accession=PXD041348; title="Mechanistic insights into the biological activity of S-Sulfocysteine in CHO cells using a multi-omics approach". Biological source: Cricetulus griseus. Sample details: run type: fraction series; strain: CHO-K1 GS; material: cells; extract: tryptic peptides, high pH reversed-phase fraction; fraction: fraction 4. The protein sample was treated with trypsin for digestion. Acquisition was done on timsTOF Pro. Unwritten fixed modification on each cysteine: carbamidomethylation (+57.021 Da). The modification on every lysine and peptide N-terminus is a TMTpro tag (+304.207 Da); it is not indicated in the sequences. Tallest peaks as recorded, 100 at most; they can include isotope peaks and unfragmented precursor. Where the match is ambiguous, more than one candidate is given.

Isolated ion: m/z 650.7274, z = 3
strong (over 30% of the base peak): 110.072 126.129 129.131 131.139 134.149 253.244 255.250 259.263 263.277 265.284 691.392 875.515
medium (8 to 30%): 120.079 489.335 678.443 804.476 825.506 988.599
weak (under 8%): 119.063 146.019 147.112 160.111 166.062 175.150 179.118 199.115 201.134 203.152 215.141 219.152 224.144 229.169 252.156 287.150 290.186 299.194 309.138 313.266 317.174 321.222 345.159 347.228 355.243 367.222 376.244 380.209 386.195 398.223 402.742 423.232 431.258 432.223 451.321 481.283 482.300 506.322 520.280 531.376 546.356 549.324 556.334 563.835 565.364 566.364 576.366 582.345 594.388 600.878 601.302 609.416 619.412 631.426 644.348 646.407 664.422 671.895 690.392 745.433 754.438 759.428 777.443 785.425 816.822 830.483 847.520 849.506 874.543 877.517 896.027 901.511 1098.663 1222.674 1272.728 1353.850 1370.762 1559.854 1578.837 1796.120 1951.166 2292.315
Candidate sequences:
  ALSDLALHFLNK (0.99)
Modified residues: only the fixed ones; Formula: C78[13C]14H150N18[15N]4O23; Mass error: +0.4 ppm; Intensity explained: 46%; Cleavages seen: 10 of 11; Protein match: T-complex protein 1 subunit delta (Cct4, A0A8C2MDL6); Position in protein: 308-319; Species: Cricetulus griseus; Order not shown by the fragments: A1-L2
Ions assigned:
* 134.149 = reporter
* 129.131 = reporter
* 131.139 = reporter
* 110.072 = imm H
* 126.129 = reporter
* 691.392 = b4
* 875.515 = b6
* 804.476 = b5
* 988.599 = b7
* 678.443 = y3
* 120.079 = imm F
* 825.506 = y4
* 489.335 = b2
* 565.364 = y2
* 451.321 = y1
* 576.366 = b3
* 1272.728 = b9
* 847.520 = a6
* 566.364 = y2 isotope